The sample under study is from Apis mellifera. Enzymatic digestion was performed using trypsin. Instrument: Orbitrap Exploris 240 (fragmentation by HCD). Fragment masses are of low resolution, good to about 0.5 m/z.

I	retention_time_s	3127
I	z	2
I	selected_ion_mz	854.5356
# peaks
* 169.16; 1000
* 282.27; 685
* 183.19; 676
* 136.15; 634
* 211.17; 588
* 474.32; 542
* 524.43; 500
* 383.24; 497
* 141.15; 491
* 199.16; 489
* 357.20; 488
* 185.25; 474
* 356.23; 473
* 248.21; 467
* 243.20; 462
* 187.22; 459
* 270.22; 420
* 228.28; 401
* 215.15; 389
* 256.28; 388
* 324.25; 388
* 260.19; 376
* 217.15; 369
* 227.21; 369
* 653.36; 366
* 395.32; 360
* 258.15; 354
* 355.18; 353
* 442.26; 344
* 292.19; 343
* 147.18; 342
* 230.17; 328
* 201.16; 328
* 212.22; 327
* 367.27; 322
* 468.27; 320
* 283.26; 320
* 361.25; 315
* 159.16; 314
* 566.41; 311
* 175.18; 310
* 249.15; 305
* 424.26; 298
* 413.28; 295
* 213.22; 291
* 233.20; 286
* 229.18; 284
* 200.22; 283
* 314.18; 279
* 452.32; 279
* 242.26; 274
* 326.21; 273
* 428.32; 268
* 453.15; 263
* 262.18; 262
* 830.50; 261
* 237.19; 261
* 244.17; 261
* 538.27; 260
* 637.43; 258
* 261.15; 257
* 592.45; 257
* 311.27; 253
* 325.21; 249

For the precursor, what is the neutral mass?
Taking the proton mass 1.00728 off the m/z and then multiplying by 2 gives 1707.057 Da.

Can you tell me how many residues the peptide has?
Length: 16 residues.

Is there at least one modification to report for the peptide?
Negative.

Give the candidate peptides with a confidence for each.
1. APLLELIQSLGVIITK (prob. 0.99)

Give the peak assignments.
169.16 b2
282.27 b3
474.32 y4
524.43 b5
141.15 a2
248.21 y2
395.32 b4
147.18 y1
361.25 y3
830.50 y8
637.43 b6

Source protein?
Twinfilin (410169, A0A7M7M0U8), residues 278 to 293.